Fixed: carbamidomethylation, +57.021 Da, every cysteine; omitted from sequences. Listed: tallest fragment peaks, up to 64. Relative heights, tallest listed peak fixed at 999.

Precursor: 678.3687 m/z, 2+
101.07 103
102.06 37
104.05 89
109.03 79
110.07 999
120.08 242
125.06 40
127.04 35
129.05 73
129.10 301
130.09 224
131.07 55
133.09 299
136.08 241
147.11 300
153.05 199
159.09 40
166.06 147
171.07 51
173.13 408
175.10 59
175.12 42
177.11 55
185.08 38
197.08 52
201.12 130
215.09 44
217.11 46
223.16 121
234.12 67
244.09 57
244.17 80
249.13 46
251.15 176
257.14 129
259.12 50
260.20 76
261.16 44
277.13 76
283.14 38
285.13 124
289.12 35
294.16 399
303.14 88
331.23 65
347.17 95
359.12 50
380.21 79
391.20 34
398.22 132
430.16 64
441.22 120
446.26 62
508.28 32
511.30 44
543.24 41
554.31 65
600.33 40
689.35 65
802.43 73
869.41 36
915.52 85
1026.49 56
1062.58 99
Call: [+43.0058]-IHFLLNEDALK, 85%
Elemental formula: C62H98N16O18
Calculated monoisotopic mass: 1354.7245 Da
Intensity explained: 53%
Cleavages seen: 9 of 10
Precursor neutral mass: 1354.723 Da
Matched peaks: 102.06 [imm. E]; 110.07 [imm. H]; 120.08 [imm. F]; 129.10 [a1]; 130.09 [y1-NH3]; 147.11 [y1]; 244.09 [internal NE]; 257.14 [internal HF-CO]; 260.20 [y2]; 261.16 [internal FL]; 285.13 [internal HF]; 294.16 [b2]; 331.23 [y3]; 359.12 [internal NED]; 398.22 [internal HFL]; 430.16 [internal NEDA]; 441.22 [b3]; 446.26 [y4]; 511.30 [internal HFLL]; 554.31 [b4]; 600.33 [y10 2+]; 689.35 [y6]; 802.43 [y7]; 915.52 [y8]; 1062.58 [y9]

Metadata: The sample derives from Rattus norvegicus. Experimental condition: method: nanoLC-MS/MS, data-dependent acquisition, label-free. The enzyme used for digestion was trypsin.